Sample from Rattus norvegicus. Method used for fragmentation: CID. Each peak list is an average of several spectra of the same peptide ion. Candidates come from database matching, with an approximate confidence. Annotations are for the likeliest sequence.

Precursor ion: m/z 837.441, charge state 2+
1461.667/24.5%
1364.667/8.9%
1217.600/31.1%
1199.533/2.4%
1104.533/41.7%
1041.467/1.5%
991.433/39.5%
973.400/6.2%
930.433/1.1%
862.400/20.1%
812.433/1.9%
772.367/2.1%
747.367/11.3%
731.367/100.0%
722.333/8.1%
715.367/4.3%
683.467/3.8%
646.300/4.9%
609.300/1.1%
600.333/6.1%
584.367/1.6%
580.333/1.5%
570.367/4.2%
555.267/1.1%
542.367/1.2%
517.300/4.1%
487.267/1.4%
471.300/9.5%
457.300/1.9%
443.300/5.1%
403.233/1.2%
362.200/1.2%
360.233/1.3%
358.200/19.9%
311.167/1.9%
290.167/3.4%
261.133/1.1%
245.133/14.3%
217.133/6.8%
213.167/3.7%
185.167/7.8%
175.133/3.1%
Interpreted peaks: [(185.167, "a2"), (213.167, "b2"), (217.133, "internal PF-CO"), (245.133, "internal PF"), (403.233, "y3"), (471.300, "internal PFLL"), (542.367, "a5"), (570.367, "b5"), (600.333, "internal PFLLE"), (609.300, "y10²⁺"), (646.300, "y5"), (683.467, "b6"), (715.367, "internal PFLLED"), (722.333, "y12-H2O²⁺"), (731.367, "y12²⁺"), (747.367, "y6"), (772.367, "y13-NH3²⁺"), (862.400, "y7"), (973.400, "y8-H2O"), (991.433, "y8"), (1104.533, "y9"), (1217.600, "y10"), (1364.667, "y11")]
Peptide call: LVPFLLEDTENLDR, probability 0.99
PTMs: none | Formula: C75H120N18O25 | Theoretical neutral mass: 1672.8672 Da | Bonds covered: 9 of 13 | Residues whose order the peaks leave open: L1-V2, E10-N11, L12-R14